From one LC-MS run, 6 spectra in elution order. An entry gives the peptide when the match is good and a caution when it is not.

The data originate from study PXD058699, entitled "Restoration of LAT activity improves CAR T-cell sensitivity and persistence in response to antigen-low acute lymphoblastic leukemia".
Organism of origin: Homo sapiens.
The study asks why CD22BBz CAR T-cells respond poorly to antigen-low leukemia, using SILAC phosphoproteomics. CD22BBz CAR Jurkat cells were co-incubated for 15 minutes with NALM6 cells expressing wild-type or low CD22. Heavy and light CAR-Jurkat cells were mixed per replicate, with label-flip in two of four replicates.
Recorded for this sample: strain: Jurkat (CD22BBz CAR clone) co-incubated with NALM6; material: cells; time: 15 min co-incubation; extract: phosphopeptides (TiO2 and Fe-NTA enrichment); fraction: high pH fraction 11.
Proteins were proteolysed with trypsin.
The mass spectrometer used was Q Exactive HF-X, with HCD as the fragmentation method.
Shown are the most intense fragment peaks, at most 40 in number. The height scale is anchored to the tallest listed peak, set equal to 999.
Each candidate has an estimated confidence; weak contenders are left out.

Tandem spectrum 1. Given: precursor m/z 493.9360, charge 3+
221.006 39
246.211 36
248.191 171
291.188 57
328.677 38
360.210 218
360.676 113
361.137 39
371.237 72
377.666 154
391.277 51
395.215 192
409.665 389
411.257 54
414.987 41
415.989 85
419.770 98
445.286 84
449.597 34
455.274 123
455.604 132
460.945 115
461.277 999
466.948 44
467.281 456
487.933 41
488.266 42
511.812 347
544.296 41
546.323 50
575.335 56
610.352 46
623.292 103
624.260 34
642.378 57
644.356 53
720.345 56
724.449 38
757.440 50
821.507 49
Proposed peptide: R[Label:13C(6)]QS[Phospho]PSPSTR[Label:13C(6)]PIR[Label:13C(6)] (very strong)
Intensity explained: 44%; Order not fixed by the main ion series: R1-Q2, P4-S5, P6-R9, P10-R12
Ions assigned: 291.188 b2, 360.210 b3-H3PO4, 391.277 y3, 411.257 y7-NH3++, 419.770 y7++, 461.277 p-H3PO4+++, 487.933 p-H2O+++, 488.266 p-NH3+++, 511.812 y9++, 544.296 b5-H3PO4, 546.323 y10-H3PO4++, 610.352 y11-H3PO4++, 624.260 b5-H2O, 724.449 y6-NH3, 821.507 y7-NH3

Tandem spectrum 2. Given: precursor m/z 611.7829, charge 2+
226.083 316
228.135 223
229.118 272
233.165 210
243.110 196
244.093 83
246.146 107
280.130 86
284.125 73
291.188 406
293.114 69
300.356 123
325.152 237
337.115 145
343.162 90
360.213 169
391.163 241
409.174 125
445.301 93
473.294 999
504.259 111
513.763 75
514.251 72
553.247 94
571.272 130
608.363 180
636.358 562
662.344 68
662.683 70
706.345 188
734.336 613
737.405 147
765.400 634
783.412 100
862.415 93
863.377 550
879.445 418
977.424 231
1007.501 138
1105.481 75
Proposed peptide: R[Label:13C(6)]QS[Phospho]LYENQV (very strong)
Intensity explained: 76%; Order not fixed by the main ion series: R1-Q2, S3-L4
Ions assigned: 226.083 internal EN-H2O, 228.135 y2-H2O, 229.118 y2-NH3, 243.110 internal NQ, 244.093 internal EN, 246.146 y2, 291.188 b2, 293.114 internal YE, 343.162 y3-NH3, 360.213 b3-H3PO4, 473.294 b4-H3PO4, 504.259 b8-H3PO4++, 553.247 b8++, 571.272 b4, 636.358 b5-H3PO4, 706.345 a5, 734.336 b5, 765.400 b6-H3PO4, 863.377 b6, 879.445 b7-H3PO4, 977.424 b7, 1007.501 b8-H3PO4, 1105.481 b8

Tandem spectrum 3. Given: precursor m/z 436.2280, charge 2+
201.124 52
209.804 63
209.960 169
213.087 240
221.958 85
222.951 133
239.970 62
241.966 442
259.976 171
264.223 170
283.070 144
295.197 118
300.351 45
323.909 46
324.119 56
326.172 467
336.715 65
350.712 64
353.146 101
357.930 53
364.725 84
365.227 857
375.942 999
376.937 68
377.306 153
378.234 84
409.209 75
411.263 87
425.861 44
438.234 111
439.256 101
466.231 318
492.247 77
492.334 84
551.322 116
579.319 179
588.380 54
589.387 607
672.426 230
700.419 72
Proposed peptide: TT[Phospho]PDIIK[Label:2H(4)] (strong)
Intensity explained: 30%; Order not fixed by the main ion series: T1-T2, I6-K7
Ions assigned: 264.223 y2, 283.070 b2, 295.197 y5++, 326.172 internal PDI, 336.715 y6-H3PO4++, 377.306 y3, 439.256 internal PDII, 492.334 y4, 589.387 y5, 672.426 y6-H3PO4

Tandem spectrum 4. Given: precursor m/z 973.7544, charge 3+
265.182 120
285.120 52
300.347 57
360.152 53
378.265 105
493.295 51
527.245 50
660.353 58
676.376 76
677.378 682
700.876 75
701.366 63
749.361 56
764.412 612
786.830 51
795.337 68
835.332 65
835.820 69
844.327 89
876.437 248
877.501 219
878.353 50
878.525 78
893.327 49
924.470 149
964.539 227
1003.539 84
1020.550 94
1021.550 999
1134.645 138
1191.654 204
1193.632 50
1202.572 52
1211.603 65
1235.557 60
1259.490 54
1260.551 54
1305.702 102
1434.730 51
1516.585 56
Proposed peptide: SSQGTES[Phospho]GK[Label:2H(4)]DS[Phospho]EQENGLGSLSPSDLNK[Label:2H(4)] (very weak); else SSQGT[Phospho]ESGK[Label:2H(4)]DS[Phospho]EQENGLGSLSPSDLNK[Label:2H(4)] (very weak); else SSQGT[Phospho]ES[Phospho]GK[Label:2H(4)]DSEQENGLGSLSPSDLNK[Label:2H(4)] (very weak); else SS[Phospho]QGTES[Phospho]GK[Label:2H(4)]DSEQENGLGSLSPSDLNK[Label:2H(4)] (very weak)
The site of the modification is ambiguous.
Ions assigned, taking the likeliest candidate: 265.182 y2, 285.120 b3-H2O, 360.152 b4, 378.265 y3, 493.295 y4, 527.245 internal PSDLN, 660.353 y6-NH3, 677.378 y6, 764.412 y7, 844.327 b16-H3PO4++, 877.501 y8, 893.327 b16++, 964.539 y9, 1003.539 y10-H2O, 1021.550 y10, 1134.645 y11, 1191.654 y12, 1259.490 b12-H3PO4, 1305.702 y13, 1434.730 y14, 1516.585 b14-H3PO4

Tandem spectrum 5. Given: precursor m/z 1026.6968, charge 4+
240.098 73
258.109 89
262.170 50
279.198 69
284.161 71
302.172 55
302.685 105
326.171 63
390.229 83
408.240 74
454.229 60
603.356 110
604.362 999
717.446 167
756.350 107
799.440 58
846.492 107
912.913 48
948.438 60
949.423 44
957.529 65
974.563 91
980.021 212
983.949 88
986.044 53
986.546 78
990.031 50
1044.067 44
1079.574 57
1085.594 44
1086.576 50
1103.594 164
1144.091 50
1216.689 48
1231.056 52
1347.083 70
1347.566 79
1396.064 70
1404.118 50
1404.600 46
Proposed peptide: LK[Label:2H(4)]NGFPHPEPDC[Carbamidomethyl]NPSEAASEES[Phospho]NS[Phospho]EIEQEIPVEQK[Label:2H(4)] (very weak); else LK[Label:2H(4)]NGFPHPEPDC[Carbamidomethyl]NPSEAAS[Phospho]EES[Phospho]NSEIEQEIPVEQK[Label:2H(4)] (very weak); else LK[Label:2H(4)]NGFPHPEPDC[Carbamidomethyl]NPS[Phospho]EAAS[Phospho]EESNSEIEQEIPVEQK[Label:2H(4)] (very weak); else LK[Label:2H(4)]NGFPHPEPDC[Carbamidomethyl]NPS[Phospho]EAASEES[Phospho]NSEIEQEIPVEQK[Label:2H(4)] (very weak)
The site of the modification is ambiguous.
Ions assigned, taking the likeliest candidate: 240.098 internal EQ-H2O, 258.109 internal EQ, 262.170 y2-NH3, 279.198 y2, 302.685 y5++, 326.171 internal PVE, 390.229 y3-H2O, 408.240 y3, 454.229 internal PVEQ, 604.362 y5, 717.446 y6, 846.492 y7, 912.913 y15-H3PO4++, 957.529 y8-NH3, 1103.594 y9

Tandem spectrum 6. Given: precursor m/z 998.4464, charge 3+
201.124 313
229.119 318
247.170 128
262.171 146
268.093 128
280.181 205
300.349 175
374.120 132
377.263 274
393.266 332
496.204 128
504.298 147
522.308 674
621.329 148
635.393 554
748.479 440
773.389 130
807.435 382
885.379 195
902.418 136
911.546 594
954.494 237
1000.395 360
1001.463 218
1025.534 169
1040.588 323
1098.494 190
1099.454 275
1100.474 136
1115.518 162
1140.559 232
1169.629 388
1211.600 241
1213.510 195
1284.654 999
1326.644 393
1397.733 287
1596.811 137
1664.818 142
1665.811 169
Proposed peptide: VENK[Label:2H(4)]S[Phospho]NEDVNSS[Phospho]ELDEEYLIELEK[Label:2H(4)] (moderate); else VENK[Label:2H(4)]S[Phospho]NEDVNS[Phospho]SELDEEYLIELEK[Label:2H(4)] (very weak)
The site of the modification is ambiguous.
Ions assigned, taking the likeliest candidate: 201.124 a2, 229.119 b2, 247.170 internal NK[Label:2H(4)], 262.171 y2-H2O, 280.181 y2, 374.120 internal DEE, 393.266 y3, 504.298 y4-H2O, 522.308 y4, 635.393 y5, 748.479 y6, 902.418 b8-H3PO4, 911.546 y7, 1000.395 b8, 1040.588 y8, 1099.454 b9, 1115.518 b10-H3PO4, 1169.629 y9, 1213.510 b10, 1284.654 y10, 1397.733 y11